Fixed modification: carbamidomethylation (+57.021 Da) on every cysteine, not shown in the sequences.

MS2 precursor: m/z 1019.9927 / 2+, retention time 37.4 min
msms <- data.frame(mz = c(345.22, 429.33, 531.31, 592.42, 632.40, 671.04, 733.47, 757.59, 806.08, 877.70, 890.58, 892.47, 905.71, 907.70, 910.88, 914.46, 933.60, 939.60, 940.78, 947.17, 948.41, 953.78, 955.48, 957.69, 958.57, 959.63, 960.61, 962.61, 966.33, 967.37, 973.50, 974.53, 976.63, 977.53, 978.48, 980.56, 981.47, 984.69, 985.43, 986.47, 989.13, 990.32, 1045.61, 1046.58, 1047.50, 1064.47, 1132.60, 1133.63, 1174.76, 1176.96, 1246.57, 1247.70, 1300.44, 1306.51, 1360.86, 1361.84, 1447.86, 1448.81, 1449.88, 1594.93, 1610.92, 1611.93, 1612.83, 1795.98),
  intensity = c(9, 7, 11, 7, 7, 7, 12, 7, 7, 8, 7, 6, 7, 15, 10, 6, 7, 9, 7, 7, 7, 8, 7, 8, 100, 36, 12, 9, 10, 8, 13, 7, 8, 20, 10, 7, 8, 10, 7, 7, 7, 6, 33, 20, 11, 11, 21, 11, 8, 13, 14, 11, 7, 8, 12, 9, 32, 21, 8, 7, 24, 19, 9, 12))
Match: SNQVYSNNSSPQTTSVTPK (0.99)
Modified residues: none
Molecular formula: C84H135N25O34
Monoisotopic mass: 2037.9603 Da
Share of listed intensity explained: 65%
Bond coverage: 12 of 18
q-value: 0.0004
Source protein: DUF1410 domain-containing protein (mhp447, Q600K8)
Taxon: Mesomycoplasma hyopneumoniae
Residues the ladder does not order: S1-V4, P11-Q12, S15-V16, P18-K19
Fragment matches: y3 at 345.22; b4 at 429.33; y5 at 531.31; b5 at 592.42; y6 at 632.40; y7 at 733.47; y15++ at 806.08; b8-NH3 at 890.58; b8 at 907.70; y9 at 958.57; y9 M+1 at 959.63; y18++ or b9-H2O at 976.63; b9-NH3 at 977.53; b9-NH3 M+1 at 978.48; y10 at 1045.61; y10 M+1 at 1046.58; b10-NH3 at 1064.47; y11 at 1132.60; y11 M+1 at 1133.63; y12 at 1246.57; y12 M+1 at 1247.70; b12 at 1306.51; y13 at 1360.86; y13 M+1 at 1361.84; y14 at 1447.86; y14 M+1 at 1448.81; y15 at 1610.92; y15 M+1 at 1611.93; b17 at 1795.98

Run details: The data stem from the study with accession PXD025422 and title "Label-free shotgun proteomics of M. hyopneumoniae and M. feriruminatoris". Species listed for the study: Mesomycoplasma hyopneumoniae 232 and Mycoplasma feriruminatoris. Conditions of this sample: strain: 232; material: cells; medium: Hayflick medium without glucose with 0.5% sodium pyruvate; time: 48 h growth. The digestion used trypsin. Measured on LTQ Orbitrap Velos (CID). Fragment tolerance: 0.5 m/z.